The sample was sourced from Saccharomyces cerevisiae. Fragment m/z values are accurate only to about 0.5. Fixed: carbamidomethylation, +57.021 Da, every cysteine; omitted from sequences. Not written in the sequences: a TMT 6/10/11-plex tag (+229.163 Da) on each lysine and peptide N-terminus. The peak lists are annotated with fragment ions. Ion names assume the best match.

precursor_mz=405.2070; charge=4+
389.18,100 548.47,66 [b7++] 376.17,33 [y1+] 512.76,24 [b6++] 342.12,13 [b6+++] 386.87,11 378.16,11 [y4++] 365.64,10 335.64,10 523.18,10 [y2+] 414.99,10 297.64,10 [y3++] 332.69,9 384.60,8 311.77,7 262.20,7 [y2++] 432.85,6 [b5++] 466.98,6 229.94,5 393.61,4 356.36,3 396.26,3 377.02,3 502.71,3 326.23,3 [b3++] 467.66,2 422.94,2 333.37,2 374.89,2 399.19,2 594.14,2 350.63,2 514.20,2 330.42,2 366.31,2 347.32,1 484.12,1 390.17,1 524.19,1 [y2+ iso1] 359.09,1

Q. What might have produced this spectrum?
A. M[Oxidation]HHNVCAM[Oxidation]K, secure

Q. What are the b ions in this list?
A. b3, b5, b6 and b7.

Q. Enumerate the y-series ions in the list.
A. y1, y2, y3 and y4.